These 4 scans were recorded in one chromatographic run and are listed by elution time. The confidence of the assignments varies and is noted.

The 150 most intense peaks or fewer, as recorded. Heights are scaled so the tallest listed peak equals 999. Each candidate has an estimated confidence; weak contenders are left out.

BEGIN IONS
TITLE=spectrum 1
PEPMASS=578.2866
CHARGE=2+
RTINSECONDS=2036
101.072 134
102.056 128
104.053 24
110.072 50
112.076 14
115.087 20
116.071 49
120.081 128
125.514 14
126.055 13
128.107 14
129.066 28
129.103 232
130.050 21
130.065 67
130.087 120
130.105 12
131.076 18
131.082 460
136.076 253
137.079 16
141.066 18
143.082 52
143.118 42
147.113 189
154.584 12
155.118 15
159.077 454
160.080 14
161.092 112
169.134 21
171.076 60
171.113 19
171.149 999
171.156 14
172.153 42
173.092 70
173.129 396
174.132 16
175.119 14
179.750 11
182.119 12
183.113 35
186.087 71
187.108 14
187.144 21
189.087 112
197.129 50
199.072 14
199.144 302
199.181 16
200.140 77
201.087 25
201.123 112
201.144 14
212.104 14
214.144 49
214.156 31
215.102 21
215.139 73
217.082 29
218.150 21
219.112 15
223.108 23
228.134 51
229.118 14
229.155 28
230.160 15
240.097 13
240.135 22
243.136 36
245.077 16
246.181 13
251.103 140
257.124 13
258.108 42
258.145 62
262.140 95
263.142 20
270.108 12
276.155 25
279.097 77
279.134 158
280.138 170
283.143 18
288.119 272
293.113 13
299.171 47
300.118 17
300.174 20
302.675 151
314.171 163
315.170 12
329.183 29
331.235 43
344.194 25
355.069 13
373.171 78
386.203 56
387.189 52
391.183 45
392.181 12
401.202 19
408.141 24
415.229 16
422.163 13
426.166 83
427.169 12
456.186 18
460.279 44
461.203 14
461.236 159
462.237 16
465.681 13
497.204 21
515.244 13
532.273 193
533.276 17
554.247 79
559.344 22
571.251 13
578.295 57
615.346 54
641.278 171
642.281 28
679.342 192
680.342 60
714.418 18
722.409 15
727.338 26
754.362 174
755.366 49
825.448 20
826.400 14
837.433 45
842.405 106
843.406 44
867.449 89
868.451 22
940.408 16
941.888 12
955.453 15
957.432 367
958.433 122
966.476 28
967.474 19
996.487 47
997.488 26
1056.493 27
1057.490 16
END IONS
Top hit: SAEILSYEDK with an M+1 precursor
Conf.: high
What each peak is:
- a2, 131.082
- b2, 159.077
- b3, 288.119
- imm(Y), 136.076
- y1-H2O, 129.103
- y1, 147.113
- y6, 754.362
- y5, 641.278
- int AEI, 314.171
- imm(E), 102.056
- y1-NH3, 130.087
- y2, 262.140
- y7, 867.449
- y4, 554.247
- y3-H2O, 373.171
- y6 M+1, 755.366
- y8, 996.487
- y3, 391.183
- y5 M+1, 642.281
- y8 M+1, 997.488
- int YED, 408.141
- y7 M+1, 868.451
- y2 M+1, 263.142
- b4, 401.202
- b2-H2O, 141.066
- imm(Y) M+1, 137.079
- b2 M+1, 160.080
- b3-H2O, 270.108

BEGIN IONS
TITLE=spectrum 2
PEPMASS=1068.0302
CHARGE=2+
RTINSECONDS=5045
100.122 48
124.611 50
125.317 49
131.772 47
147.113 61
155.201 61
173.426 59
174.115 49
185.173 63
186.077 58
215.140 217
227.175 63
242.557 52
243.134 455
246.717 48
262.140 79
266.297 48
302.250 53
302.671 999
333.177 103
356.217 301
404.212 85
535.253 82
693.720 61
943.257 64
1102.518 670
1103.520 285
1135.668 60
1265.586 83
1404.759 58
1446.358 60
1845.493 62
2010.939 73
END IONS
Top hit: EILLGTNQYPNINEMAADK with an M+1 precursor
Conf.: fairly high
Other candidates: EILLGTN[+0.9840]QYPNINEMAADK - very low
A deamidated peptide is hard to tell from a heavier isotope of the unmodified one.
What each peak is, taking the likeliest candidate:
- y10, 1102.518
- b2, 243.134
- b3, 356.217
- y10 M+1, 1103.520
- a2, 215.140
- y3, 333.177
- y4, 404.212
- y11, 1265.586
- y5, 535.253
- y2, 262.140
- int IL, 227.175
- y1, 147.113

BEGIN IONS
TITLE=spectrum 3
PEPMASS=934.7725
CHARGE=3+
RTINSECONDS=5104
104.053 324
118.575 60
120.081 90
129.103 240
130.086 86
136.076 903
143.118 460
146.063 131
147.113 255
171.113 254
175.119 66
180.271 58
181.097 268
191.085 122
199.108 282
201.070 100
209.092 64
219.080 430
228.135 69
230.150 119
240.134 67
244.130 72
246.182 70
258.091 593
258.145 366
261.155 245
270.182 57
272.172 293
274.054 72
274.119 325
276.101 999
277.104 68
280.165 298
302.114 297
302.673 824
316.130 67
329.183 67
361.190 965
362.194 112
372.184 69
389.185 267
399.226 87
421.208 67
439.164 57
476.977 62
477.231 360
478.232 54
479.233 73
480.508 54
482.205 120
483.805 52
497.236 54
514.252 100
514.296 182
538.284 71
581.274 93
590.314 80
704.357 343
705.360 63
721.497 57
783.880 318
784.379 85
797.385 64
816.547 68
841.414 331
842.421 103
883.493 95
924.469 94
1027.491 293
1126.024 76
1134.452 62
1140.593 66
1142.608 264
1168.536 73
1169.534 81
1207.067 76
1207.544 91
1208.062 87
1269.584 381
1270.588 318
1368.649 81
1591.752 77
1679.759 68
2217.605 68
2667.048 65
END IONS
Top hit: MSGIYGEGTNLSSNSYLWHNLSENK with an M+1 precursor
Conf.: low
Other candidates: MSGIYGEGTN[+0.9840]LSSNSYLWHNLSENK - very low; MSGIYGEGTNLSSN[+0.9840]SYLWHNLSENK - very low
A deamidated peptide is hard to tell from a heavier isotope of the unmodified one.
What each peak is, taking the likeliest candidate:
- b3, 276.101
- a4, 361.190
- imm(Y), 136.076
- b3-H2O, 258.091
- int GI-CO, 143.118
- b2, 219.080
- int SGI, 258.145
- y4, 477.231
- y6, 704.357
- y7, 841.414
- imm(M), 104.053
- y8, 1027.491
- b4, 389.185
- y1, 147.113
- int GI, 171.113
- y2, 261.155
- y1-H2O, 129.103
- a2, 191.085
- a4 M+1, 362.194
- y7 M+1, 842.421
- y8++, 514.252
- b2-H2O, 201.070
- y1-NH3, 130.086
- y5, 590.314
- y13, 1591.752
- y21++, 1207.067
- y2-NH3, 244.130
- y3-H2O, 372.184
- int NL, 228.135
- b3 M+1, 277.104
- y7++, 421.208
- int TNL, 329.183
- int SGI-H2O, 240.134
- y6 M+1, 705.360
- int NSYL, 478.232

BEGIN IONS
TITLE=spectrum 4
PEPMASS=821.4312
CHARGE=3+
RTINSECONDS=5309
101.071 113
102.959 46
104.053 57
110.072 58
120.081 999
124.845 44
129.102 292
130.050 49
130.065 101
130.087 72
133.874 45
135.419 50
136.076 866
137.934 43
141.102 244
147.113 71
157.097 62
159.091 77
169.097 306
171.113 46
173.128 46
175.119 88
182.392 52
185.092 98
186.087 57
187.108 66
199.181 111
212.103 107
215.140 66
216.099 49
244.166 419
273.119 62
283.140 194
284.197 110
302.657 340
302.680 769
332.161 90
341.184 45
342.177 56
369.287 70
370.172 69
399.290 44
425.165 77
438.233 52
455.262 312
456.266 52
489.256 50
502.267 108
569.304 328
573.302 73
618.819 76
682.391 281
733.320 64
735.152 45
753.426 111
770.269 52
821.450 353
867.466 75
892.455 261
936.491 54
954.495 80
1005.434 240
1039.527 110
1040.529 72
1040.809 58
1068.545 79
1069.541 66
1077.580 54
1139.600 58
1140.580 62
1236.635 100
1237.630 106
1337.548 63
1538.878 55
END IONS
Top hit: APYLQYGVFVSPANSNAINPNPK with an M+1 precursor
Conf.: high
What each peak is:
- imm(F), 120.081
- imm(Y), 136.076
- y2, 244.166
- y5, 569.304
- y4, 455.262
- b2, 169.097
- y1-H2O, 129.102
- y6, 682.391
- b8, 892.455
- a2, 141.102
- int PAN, 283.140
- imm(Q), 101.071
- y7, 753.426
- b9, 1039.527
- int PYLQ, 502.267
- int NP, 212.103
- y12 M+1, 1237.630
- y12, 1236.635
- int SP, 185.092
- b3, 332.161
- y9, 954.495
- y10, 1068.545
- y12++, 618.819
- y8, 867.466
- b5, 573.302
- b9 M+1, 1040.529
- y1-NH3, 130.087
- y1, 147.113
- int SPAN, 370.172
- y10 M+1, 1069.541
- int VS, 187.108
- int GV, 157.097
- int ANS, 273.119
- int AN, 186.087
- y9-H2O, 936.491
- y4 M+1, 456.266
- y4-NH3, 438.233
- y3-NH3, 341.184

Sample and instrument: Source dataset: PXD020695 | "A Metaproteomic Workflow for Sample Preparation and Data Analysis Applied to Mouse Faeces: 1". Recorded for this sample: organism: mouse gut metagenome; material: faeces. Proteins were digested with trypsin. Fragmentation was carried out by HCD, with Q Exactive HF as the instrument.